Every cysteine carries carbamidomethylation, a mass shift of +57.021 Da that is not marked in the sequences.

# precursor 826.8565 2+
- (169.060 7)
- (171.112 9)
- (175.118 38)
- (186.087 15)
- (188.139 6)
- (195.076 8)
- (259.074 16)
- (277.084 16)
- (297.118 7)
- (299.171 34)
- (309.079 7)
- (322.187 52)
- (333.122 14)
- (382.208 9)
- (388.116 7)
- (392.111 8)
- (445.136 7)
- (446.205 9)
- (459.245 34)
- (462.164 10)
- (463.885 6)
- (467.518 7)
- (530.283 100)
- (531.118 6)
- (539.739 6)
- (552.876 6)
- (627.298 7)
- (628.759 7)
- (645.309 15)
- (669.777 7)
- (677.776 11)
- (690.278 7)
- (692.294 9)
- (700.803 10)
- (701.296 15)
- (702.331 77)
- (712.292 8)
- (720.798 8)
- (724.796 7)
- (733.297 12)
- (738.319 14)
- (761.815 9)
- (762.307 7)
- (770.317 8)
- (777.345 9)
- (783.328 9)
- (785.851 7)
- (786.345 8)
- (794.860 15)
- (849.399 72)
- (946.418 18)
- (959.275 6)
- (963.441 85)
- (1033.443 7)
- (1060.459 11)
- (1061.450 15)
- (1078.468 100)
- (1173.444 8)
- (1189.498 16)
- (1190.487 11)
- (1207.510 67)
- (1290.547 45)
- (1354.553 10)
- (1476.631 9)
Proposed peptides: {"IGQM(ox)EN(deam)NFGDAHFR": "99%"}
PTMs: oxidation on M4 and deamidation on N6
Calculated monoisotopic mass: 1651.7049 Da
Precursor error: -3.9 ppm
Source protein: Porin (Fjoh_1779, A5FJ03)
Protein positions: 168-181
Taxon: Flavobacterium johnsoniae
Neutral mass: 1651.698 Da
Order not shown by the fragments: none
Annotation: b(2) (171.112); y(1) (175.118); int GQ (186.087); int M(ox)E-H2O (259.074); int M(ox)E (277.084); b(3) (299.171); y(2) (322.187); int GQM(ox) (333.122); b(4)-CH4SO (382.208); int M(ox)EN(deam) (392.111); b(4) (446.205); y(3) (459.245); int GQM(ox)E (462.164); y(4) (530.283); y(9)^2 (539.739); y(5)-H2O (627.298); y(5) (645.309); y(11)^2 (677.776); b(6) (690.278); y(6) (702.331); y(12)-NH3^2 (733.297); y(13)-CH4SO^2 (738.319); y(13)^2 (770.317); precursor-CH4SO^2 (794.860); y(7) (849.399); y(8)-NH3 (946.418); y(8) (963.441); y(9)-H2O (1060.459); y(9)-NH3 (1061.450); y(9) (1078.468); y(10)-H2O (1189.498); y(10)-NH3 (1190.487); y(10) (1207.510); y(11)-CH4SO (1290.547); y(11) (1354.553)

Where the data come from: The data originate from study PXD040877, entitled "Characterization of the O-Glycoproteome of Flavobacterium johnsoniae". Sample species: Flavobacterium johnsoniae UW101. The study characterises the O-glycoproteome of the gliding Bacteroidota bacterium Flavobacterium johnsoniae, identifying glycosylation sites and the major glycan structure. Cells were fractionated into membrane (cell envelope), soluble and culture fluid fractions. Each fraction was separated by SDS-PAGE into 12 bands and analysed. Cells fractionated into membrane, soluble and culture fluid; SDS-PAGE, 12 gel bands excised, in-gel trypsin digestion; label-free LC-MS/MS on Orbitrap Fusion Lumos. The sample: strain: UW101; extract: SDS-PAGE gel bands, trypsin digest. The protein sample was treated with trypsin for digestion. Which instrument? Orbitrap Fusion Lumos.